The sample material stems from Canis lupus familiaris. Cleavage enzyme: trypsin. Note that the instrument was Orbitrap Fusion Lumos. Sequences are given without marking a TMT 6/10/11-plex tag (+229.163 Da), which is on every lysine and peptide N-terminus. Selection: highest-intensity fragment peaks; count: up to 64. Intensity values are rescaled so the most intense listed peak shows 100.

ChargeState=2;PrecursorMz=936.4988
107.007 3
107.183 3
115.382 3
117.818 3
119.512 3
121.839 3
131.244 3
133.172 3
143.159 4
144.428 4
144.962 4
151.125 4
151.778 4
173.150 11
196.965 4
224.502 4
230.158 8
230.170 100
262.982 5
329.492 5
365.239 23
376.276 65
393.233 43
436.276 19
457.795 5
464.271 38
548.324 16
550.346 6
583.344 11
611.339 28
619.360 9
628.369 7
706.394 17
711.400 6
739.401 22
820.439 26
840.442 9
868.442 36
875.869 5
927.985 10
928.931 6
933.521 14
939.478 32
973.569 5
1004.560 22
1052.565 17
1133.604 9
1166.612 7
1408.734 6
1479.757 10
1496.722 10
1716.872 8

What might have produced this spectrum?
YAFQEALNSAGDK - 99%

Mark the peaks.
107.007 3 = none
107.183 3 = none
115.382 3 = none
117.818 3 = none
119.512 3 = none
121.839 3 = none
131.244 3 = none
133.172 3 = none
143.159 4 = none
144.428 4 = none
144.962 4 = none
151.125 4 = none
151.778 4 = none
173.150 11 = none
196.965 4 = none
224.502 4 = none
230.158 8 = none
230.170 100 = cleaved tag
262.982 5 = none
329.492 5 = none
365.239 23 = a(1)
376.276 65 = y(1)
393.233 43 = b(1)
436.276 19 = a(2)
457.795 5 = none
464.271 38 = b(2)
548.324 16 = y(3)
550.346 6 = none
583.344 11 = a(3)
611.339 28 = b(3)
619.360 9 = y(4)
628.369 7 = none
706.394 17 = y(5)
711.400 6 = a(4)
739.401 22 = b(4)
820.439 26 = y(6)
840.442 9 = a(5)
868.442 36 = b(5)
875.869 5 = none
927.985 10 = prec-NH3++
928.931 6 = none
933.521 14 = y(7)
939.478 32 = b(6)
973.569 5 = none
1004.560 22 = y(8)
1052.565 17 = b(7)
1133.604 9 = y(9)
1166.612 7 = b(8)
1408.734 6 = y(11)
1479.757 10 = y(12)
1496.722 10 = b(12)
1716.872 8 = none

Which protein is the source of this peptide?
Thioredoxin (TXN, P99505), residues 9 to 21 (not unique: other genes encoding it, 5).

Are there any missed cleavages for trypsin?
Count: 0.